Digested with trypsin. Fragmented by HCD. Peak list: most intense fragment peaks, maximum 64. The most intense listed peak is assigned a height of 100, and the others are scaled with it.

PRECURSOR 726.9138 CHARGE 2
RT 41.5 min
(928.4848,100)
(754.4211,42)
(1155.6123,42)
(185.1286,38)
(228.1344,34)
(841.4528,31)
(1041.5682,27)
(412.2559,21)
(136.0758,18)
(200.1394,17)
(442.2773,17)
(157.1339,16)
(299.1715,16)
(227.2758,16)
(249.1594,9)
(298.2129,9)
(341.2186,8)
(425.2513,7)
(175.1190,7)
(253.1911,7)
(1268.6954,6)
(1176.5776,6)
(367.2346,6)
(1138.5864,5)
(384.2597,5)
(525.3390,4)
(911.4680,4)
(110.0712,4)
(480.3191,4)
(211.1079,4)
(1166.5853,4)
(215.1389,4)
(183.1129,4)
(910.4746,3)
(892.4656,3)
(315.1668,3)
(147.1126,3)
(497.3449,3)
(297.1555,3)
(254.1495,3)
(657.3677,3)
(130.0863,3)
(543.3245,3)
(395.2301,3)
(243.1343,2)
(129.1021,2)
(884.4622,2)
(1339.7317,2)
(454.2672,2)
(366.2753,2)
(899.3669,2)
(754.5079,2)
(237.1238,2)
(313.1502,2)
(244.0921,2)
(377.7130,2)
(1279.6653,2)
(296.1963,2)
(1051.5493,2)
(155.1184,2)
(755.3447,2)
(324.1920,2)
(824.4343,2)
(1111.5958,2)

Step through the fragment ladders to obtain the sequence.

For the precursor at m/z 726.9138 in charge state 2+, the neutral mass is 1451.813 Da.

y ladder (C-terminus first), start = water + proton (19.018):
y1 175.1190: +156.1012 = R
y ion 442.2773: +267.1583 = residues not identified by this step
y ion 543.3245: +101.0472 = T
y ion 657.3677: +114.0432 = N
y ion 754.4211: +97.0534 = P
y ion 841.4528: +87.0317 = S
y ion 928.4848: +87.0320 = S
y ion 1041.5682: +113.0834 = L/I
y ion 1155.6123: +114.0441 = N
y ion 1268.6954: +113.0831 = L/I
y ion 1339.7317: +71.0363 = A
End of the y ladder to MH+: 113.09 = L/I

Start at 1.007 (a proton) and follow the b series from the N-terminus:
b2 185.1286: +184.1213 = a mass that would fit A + L/I
b3 298.2129: +113.0843 = L/I
b4 412.2559: +114.0430 = N
b5 525.3390: +113.0831 = L/I

These singly charged ions give only part of the sequence: LALNLSSPNT<gap 267.1583>R. Leu and Ile weigh the same, so both are written L.

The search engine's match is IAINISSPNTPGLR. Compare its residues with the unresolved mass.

267.1583 Da is PGL, whose residues add up to 267.158.
Its calculated mass is 1451.810 Da, and the precursor gives 1451.813.

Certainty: firm
Annotated peaks: [(175.1190, "y1"), (442.2773, "y4"), (543.3245, "y5"), (657.3677, "y6"), (754.4211, "y7"), (377.7130, "y7^2+"), (841.4528, "y8"), (928.4848, "y9"), (1041.5682, "y10"), (1155.6123, "y11"), (1268.6954, "y12"), (1339.7317, "y13"), (185.1286, "b2"), (298.2129, "b3"), (412.2559, "b4"), (525.3390, "b5"), (425.2513, "y4-17"), (910.4746, "y9-18"), (1138.5864, "y11-17"), (395.2301, "b4-17"), (157.1339, "a2"), (384.2597, "a4"), (497.3449, "a5"), (200.1394, "internal-IN-28"), (228.1344, "internal-IN"), (297.1555, "internal-NIS-18"), (299.1715, "internal-AIN"), (313.1502, "internal-PNT"), (315.1668, "internal-NIS"), (341.2186, "internal-INI")]